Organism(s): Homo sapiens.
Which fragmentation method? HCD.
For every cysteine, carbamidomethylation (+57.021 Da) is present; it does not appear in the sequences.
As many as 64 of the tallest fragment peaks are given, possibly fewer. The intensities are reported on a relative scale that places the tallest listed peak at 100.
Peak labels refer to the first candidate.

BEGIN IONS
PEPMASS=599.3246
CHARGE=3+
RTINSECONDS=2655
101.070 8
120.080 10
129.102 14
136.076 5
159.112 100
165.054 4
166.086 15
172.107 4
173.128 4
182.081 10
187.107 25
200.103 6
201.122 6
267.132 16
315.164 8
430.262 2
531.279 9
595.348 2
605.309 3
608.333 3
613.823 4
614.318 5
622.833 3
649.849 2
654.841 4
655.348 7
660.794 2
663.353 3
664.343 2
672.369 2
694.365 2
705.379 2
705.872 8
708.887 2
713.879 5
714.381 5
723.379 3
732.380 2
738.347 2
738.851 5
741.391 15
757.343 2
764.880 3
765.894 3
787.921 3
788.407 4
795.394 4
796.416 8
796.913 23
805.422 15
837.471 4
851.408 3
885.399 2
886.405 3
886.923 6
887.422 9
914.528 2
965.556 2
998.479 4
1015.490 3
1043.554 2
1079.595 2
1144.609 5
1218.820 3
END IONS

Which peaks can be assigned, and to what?
166.086 (y1), 267.132 (y2), 595.348 (y5), 837.471 (y7), 965.556 (y8), 1079.595 (y9), 655.348 (y11²⁺), 705.872 (y12²⁺), 741.391 (y13²⁺), 805.422 (y14²⁺), 187.107 (b2), 315.164 (b3), 732.380 (y13-H2O²⁺), 796.416 (y14-H2O²⁺), 796.913 (y14-NH3²⁺), 159.112 (a2), 172.107 (internal QA-CO), 173.128 (internal TV-CO), 200.103 (internal QA), 201.122 (internal TV), 430.262 (internal KTVT), 101.070 (imm(Q)), 120.080 (imm(F))

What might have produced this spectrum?
SVQATTENKELKTVTF [probable, 90%]

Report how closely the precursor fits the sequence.
A theoretical m/z of 599.3194 puts the error at +8.7 ppm.